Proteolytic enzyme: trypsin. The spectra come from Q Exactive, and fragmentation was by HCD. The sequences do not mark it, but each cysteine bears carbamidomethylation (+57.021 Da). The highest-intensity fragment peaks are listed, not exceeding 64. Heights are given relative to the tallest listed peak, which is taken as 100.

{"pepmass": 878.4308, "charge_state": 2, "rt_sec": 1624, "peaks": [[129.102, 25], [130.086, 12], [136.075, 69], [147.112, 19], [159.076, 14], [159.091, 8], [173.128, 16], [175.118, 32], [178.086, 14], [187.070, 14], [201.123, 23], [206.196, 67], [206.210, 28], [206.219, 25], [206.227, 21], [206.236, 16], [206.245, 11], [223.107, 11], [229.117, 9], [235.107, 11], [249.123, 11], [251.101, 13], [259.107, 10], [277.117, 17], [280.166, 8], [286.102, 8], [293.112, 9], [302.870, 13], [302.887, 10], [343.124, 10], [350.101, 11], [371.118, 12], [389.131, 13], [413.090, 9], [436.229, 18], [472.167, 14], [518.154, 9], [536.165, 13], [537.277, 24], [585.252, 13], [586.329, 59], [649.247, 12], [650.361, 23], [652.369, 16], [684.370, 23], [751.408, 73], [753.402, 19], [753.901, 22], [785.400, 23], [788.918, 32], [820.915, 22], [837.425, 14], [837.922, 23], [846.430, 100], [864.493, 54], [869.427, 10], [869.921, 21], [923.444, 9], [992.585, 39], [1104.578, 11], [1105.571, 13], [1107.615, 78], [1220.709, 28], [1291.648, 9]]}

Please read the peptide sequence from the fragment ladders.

Precursor record: m/z 878.4308 | charge 2+ | neutral mass 1754.847 Da.

From the C-terminus, the y series, with water plus one proton (19.018) as its origin:
y1 175.118: +156.100 = R
y3 436.229: +261.111 = a gap that could be F + N
y4 537.277: +101.048 = T
y5 650.361: +113.084 = L/I
y6 751.408: +101.047 = T
y7 864.493: +113.085 = L/I
y8 992.585: +128.092 = K
y9 1107.615: +115.030 = D
y10 1220.709: +113.094 = L/I
From the last y ion up to MH+: 535.15 = a gap, left open

b series, N-terminal end first, starting from the mass of a proton (1.007):
b(n) 187.070: +186.063 = a gap that could be W, or A + D, or E + G
b(n) 389.131: +202.061 = a gap that could be A + M, or D + S
b(n) 536.165: +147.034 = M(+15.99)
b(n) 649.247: +113.082 = L/I

These steps get as far as {186.063}{202.061}M(+15.99)LDKLTLT{261.111}R, leaving the gaps open. L is written for L/I.

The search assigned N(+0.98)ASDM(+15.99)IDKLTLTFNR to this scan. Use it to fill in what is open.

N(+0.98)A accounts for the 186.063 gap (calc. 186.064).
SD accounts for the 202.061 gap (calc. 202.059).
FN accounts for the 261.111 gap (calc. 261.111).
Calculated mass 1754.851 Da; observed 1754.847 Da.

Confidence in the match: 99%
Matched peaks: 175.118 = y1, 436.229 = y3, 537.277 = y4, 650.361 = y5, 751.408 = y6, 864.493 = y7, 992.585 = y8, 1107.615 = y9, 1220.709 = y10, 684.370 = y11++, 785.400 = y13++, 820.915 = y14++, 187.070 = b2, 389.131 = b4, 536.165 = b5, 649.247 = b6, 652.369 = y11-CH4SO++, 753.402 = y13-CH4SO++, 788.918 = y14-CH4SO++, 371.118 = b4-H2O, 472.167 = b5-CH4SO, 518.154 = b5-H2O, 585.252 = b6-CH4SO, 159.076 = a2, 846.430 = precursor-CH4SO++, 869.427 = precursor-H2O++, 869.921 = precursor-NH3++, 350.101 = int. SDM(+15.99), 753.901 = y13-CH4SO++ iso1